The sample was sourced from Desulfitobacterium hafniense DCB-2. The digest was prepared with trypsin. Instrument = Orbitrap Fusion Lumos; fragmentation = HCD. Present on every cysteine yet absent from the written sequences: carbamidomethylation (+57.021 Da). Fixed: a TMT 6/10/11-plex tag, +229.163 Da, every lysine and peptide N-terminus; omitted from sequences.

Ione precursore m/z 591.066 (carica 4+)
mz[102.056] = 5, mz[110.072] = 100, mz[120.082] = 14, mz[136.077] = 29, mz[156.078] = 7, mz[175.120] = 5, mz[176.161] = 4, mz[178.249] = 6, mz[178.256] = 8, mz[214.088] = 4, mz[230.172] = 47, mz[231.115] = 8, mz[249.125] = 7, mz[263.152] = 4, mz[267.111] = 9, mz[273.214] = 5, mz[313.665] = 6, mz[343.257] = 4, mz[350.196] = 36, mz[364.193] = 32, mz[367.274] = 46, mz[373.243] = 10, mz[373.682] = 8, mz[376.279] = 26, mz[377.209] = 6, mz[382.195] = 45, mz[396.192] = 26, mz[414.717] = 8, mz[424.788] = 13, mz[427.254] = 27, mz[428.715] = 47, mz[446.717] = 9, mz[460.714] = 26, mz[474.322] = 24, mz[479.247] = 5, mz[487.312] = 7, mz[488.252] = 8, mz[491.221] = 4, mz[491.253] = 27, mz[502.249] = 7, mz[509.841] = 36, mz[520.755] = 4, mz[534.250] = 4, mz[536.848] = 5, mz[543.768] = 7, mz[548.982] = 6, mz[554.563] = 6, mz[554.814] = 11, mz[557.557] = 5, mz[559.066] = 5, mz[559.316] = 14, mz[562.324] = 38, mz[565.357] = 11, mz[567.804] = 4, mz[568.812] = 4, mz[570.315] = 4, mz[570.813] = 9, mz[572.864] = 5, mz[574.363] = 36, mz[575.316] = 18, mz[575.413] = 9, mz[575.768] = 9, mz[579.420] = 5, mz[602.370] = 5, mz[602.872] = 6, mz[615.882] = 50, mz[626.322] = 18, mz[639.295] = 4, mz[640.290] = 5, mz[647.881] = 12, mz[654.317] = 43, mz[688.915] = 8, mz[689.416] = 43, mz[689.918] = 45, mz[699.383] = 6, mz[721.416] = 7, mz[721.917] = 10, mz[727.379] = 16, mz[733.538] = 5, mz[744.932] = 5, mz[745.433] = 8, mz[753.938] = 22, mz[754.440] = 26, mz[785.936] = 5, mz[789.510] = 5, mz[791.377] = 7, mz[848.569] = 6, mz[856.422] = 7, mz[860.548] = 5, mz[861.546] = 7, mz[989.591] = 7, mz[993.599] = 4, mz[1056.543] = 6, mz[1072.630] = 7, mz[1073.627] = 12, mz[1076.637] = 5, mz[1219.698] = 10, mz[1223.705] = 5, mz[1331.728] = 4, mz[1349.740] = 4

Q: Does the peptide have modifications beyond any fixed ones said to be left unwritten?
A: Yes, this peptide has oxidation on M1 and oxidation on M7.

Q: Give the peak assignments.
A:
376.279 → y1 +K
733.538 → y2 +K
367.274 → y2++
848.569 → y3 +D
424.788 → y3++
474.322 → y4++ +V
509.841 → y5++ +A
574.363 → y6++ +E
647.881 → y7++ +M(+15.99)
721.416 → y8++ +F
785.936 → y9++ +E
377.209 → b1 +M(+15.99)
491.253 → b2 +N
654.317 → b3 +Y
791.377 → b4 +H
396.192 → b4++
460.714 → b5++ +E
534.250 → b6++ +F
565.357 → y6-H2O++
615.882 → y7-CH4SO++
689.416 → y8-CH4SO++
753.938 → y9-CH4SO++
427.254 → b2-CH4SO
727.379 → b4-CH4SO
856.422 → b5-CH4SO
626.322 → a3
102.056 → Imm-E
110.072 → Imm-H
120.082 → Imm-F
136.077 → Imm-Y
230.172 → intact tag
689.918 → y8-CH4SO++ M+1
721.917 → y8++ M+1
754.440 → y9-CH4SO++ M+1

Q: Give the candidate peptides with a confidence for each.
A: M(+15.99)NYHEFM(+15.99)EAVDKK (confidence 0.99)

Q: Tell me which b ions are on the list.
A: b1, b2, b3, b4, b5 and b6.

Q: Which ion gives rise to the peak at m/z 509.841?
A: m/z 509.841 represents y5++, namely the last 5 residues (AVDKK), charge 2+.

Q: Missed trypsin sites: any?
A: 1; cleavage was missed after K12.

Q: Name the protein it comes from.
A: Uncharacterized protein (Dhaf_0672, B8FVV1), residues 1 to 13.